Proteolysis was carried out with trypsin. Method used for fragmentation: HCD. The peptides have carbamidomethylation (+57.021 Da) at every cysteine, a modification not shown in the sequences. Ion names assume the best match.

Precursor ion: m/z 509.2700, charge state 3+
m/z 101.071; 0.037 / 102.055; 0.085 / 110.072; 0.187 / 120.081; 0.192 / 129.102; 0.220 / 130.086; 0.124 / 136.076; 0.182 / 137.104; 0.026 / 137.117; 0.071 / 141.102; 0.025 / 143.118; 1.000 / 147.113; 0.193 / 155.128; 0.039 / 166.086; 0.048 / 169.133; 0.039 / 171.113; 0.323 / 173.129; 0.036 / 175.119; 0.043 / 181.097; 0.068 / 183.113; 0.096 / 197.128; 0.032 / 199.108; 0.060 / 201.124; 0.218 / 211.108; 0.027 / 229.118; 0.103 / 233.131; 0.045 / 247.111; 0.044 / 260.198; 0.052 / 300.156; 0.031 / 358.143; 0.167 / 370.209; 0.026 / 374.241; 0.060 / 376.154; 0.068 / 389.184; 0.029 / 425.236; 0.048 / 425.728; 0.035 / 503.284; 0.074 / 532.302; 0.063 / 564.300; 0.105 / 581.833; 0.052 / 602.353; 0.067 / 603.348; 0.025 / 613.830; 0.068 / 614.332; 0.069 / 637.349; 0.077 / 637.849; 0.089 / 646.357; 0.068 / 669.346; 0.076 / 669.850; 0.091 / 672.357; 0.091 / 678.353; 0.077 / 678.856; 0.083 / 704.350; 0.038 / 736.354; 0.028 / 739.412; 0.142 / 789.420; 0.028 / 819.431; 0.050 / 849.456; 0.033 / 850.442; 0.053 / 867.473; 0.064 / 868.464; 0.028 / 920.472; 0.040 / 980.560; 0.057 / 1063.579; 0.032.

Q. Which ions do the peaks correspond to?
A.
ion	m/z
imm. Q	101.071
imm. E	102.055
imm. H	110.072
y1-H2O	129.102
y1-NH3	130.086
a2	143.118
y1	147.113
b2	171.113
internal VE-CO	201.124
internal VE-H2O	211.108
internal VE	229.118
internal VM[+15.9949]	247.111
y2	260.198
b3	300.156
internal EVM[+15.9949]-H2O	358.143
y6²⁺	370.209
y3	374.241
internal EVM[+15.9949]	376.154
internal M[+15.9949]IQ	389.184
y7-H2O²⁺	425.236
y7-NH3²⁺	425.728
y4	503.284
y9-CH4SO²⁺	532.302
y9²⁺	564.300
y10-CH4SO²⁺	581.833
y5	602.353
y10²⁺	613.830
y10²⁺ iso1	614.332
y11-CH4SO²⁺	646.357
y11-H2O²⁺	669.346
y11-H2O²⁺ iso1	669.850
y11²⁺	678.353
y11²⁺ iso1	678.856
y6	739.412
y7-H2O	849.456
y7-NH3	850.442
y7	867.473
y8	980.560

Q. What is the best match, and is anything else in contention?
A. AVEVM[+15.9949]IQHVENLK (prob. 90%)

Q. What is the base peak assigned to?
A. Peak at m/z 143.118, assigned a2: the first 2 residues (AV), charge 1+, minus CO.